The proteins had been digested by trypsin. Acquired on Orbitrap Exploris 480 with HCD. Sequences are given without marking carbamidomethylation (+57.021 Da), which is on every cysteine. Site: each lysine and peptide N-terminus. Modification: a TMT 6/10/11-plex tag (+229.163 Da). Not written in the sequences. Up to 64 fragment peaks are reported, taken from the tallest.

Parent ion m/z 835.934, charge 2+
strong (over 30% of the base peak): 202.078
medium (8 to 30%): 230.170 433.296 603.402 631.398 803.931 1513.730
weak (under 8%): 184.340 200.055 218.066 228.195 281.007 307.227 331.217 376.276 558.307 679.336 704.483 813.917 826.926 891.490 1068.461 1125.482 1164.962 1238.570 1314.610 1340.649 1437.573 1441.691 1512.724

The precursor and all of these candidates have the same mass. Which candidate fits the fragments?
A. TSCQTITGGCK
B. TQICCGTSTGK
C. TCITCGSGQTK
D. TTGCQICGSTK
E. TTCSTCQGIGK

Result: E, TTCSTCQGIGK.

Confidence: secure
Fragment assignments: 230.170 [intact tag] | 433.296 [y2] | 603.402 [y4] | 376.276 [y1] | 331.217 [b1] | 1340.649 [y10] | 826.926 [p-H2O++] | 1238.570 [b9] | 1125.482 [b8] | 1068.461 [b7] | 891.490 [y6]